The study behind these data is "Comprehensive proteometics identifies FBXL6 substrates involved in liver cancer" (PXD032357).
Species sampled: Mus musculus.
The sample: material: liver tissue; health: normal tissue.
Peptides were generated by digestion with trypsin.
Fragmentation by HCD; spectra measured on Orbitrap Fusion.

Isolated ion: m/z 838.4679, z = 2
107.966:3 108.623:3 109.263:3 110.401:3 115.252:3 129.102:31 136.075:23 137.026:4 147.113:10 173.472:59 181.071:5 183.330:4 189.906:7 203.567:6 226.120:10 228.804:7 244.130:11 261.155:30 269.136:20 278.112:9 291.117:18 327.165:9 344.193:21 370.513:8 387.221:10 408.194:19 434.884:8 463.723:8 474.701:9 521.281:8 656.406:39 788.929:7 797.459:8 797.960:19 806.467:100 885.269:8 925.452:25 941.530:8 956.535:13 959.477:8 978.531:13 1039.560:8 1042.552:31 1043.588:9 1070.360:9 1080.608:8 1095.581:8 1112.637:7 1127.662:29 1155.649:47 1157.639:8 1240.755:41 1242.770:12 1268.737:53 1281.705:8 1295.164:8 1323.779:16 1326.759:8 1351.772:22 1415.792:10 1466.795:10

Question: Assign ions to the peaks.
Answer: 147.113 y1; 261.155 y2; 408.194 y3; 521.281 y4; 788.929 y14^2; 387.221 b4; 656.406 b6; 941.530 b9; 1042.552 b10; 1155.649 b11; 1268.737 b12; 1415.792 b13; 129.102 y1-H2O; 244.130 y2-NH3; 344.193 y3-CH4SO; 1326.759 y12-CH4SO; 1351.772 b13-CH4SO; 1127.662 a11; 806.467 p-CH4SO^2

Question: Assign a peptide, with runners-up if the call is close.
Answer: VSVTIRPGMTLLM[Oxidation]NK
Est. probability: 99%

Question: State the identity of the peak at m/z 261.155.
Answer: m/z 261.155 = y2; the last 2 residues (NK), charge 1+.

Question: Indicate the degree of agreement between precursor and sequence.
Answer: The calculated m/z comes out at 838.4653, for an error of +3.1 ppm.

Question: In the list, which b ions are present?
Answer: b4, b6, b9, b10, b11, b12 and b13.